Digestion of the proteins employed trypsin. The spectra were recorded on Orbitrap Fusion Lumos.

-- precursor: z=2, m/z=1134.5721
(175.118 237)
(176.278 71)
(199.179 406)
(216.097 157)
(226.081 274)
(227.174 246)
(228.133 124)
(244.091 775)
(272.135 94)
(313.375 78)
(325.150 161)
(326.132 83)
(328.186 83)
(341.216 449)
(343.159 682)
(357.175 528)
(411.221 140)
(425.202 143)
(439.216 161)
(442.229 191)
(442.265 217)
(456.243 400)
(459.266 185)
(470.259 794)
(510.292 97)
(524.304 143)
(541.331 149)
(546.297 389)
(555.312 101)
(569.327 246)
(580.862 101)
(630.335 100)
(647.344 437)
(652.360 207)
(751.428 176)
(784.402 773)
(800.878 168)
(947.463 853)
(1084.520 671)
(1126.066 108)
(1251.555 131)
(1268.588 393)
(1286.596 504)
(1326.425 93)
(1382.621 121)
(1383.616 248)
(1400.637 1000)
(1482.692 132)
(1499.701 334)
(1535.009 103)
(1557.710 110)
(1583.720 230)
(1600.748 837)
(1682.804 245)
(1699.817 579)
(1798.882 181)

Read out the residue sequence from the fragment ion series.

The uncharged mass of the precursor at m/z 1134.5721 (2+) is 2267.130 Da.

y series, read from the C-terminus, starting from water plus a proton (19.018):
y1 175.118: +156.100 = R
y? 459.266: +284.148 = possibly Q + R
y? 546.297: +87.031 = S
y? 647.344: +101.047 = T
y? 784.402: +137.058 = H
y? 947.463: +163.061 = Y
y? 1084.520: +137.057 = H
y? 1286.596: +202.076 = possibly A + M, or D + S, or T + T
y? 1400.637: +114.041 = N
y? 1499.701: +99.064 = V
y? 1600.748: +101.047 = T
y? 1699.817: +99.069 = V
y? 1798.882: +99.065 = V
Spacing between the final y ion and MH+: 469.25 = a stretch of undetermined residues

b series (read from the N-terminus; start 1.007, a proton):
b2 227.174: +226.167 = a gap consistent with L/I + L/I
b3 341.216: +114.042 = N
b4 470.259: +129.043 = E
b5 569.327: +99.068 = V

Result: <226.167>NEVVTVN<202.076>HYHTS<284.148>R, incomplete where a mass is shown.

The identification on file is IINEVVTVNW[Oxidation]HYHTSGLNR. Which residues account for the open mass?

226.167 Da is II, whose residues add up to 226.168.
202.076 Da is W[Oxidation], whose residues add up to 202.074.
284.148 Da is GLN, whose residues add up to 284.148.
The peptide's calculated mass is 2267.145 Da.

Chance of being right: 0.90
Explained peaks: 175.12 (y1+), 199.18 (a2+), 216.10 (int NE-CO), 226.08 (int NE-H2O), 227.17 (b2+), 228.13 (int IN), 244.09 (int NE), 272.14 (y2-NH3+), 325.15 (int NEV-H2O), 328.19 (int EVV), 341.22 (b3+), 343.16 (int NEV), 357.18 (int INE), 442.23 (int NEVV), 442.27 (a4+), 456.24 (int INEV), 459.27 (y4+), 470.26 (b4+), 541.33 (a5+), 546.30 (y5+), 569.33 (b5+), 647.34 (y6+), 751.43 (b7-H2O+), 784.40 (y7+), 800.88 (y13++), 947.46 (y8+), 1084.52 (y9+), 1126.07 (parent-NH3++), 1268.59 (y10-H2O+), 1286.60 (y10+), 1382.62 (y11-H2O+), 1383.62 (y11-NH3+), 1400.64 (y11+), 1482.69 (y12-NH3+), 1499.70 (y12+), 1583.72 (y13-NH3+), 1600.75 (y13+), 1682.80 (y14-NH3+), 1699.82 (y14+), 1798.88 (y15+)